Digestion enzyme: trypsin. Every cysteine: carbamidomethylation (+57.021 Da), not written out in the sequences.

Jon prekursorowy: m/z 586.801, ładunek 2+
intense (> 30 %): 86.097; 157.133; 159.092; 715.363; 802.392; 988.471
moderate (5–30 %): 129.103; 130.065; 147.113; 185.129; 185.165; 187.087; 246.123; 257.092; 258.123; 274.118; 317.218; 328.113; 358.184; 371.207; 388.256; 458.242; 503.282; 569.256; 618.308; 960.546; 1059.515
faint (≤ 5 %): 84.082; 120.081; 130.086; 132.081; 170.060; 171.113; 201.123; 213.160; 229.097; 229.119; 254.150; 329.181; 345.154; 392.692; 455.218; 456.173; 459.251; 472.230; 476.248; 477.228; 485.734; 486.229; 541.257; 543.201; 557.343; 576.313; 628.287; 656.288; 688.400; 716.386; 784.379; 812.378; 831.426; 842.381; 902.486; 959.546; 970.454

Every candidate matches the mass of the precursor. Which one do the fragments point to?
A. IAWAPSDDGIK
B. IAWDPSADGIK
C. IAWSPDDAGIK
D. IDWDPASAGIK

Best fit: C
Compare the matched b and y ions: 7 for A, 9 for B, 13 for C and 5 for D.

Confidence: 99%
Peak annotations:
- imm. K-NH3, 84.082
- imm. L/I, 86.097
- y1-H2O, 129.103
- y1-NH3, 130.086
- y1, 147.113
- a2, 157.133
- imm. W, 159.092
- int. GI, 171.113
- b2, 185.129
- int. WS-CO, 246.123
- int. AW, 258.123
- int. WS, 274.118
- y3, 317.218
- int. PDD, 328.113
- int. AWS, 345.154
- y7²⁺, 358.184
- b3, 371.207
- y4, 388.256
- y8-H2O²⁺, 392.692
- int. PDDAG, 456.173
- b4, 458.242
- y9-H2O²⁺, 485.734
- y9-NH3²⁺, 486.229
- y5, 503.282
- int. PDDAGI, 569.256
- y6, 618.308
- y7, 715.363
- y8-H2O, 784.379
- y8, 802.392
- y9-H2O, 970.454
- y9, 988.471
- y10, 1059.515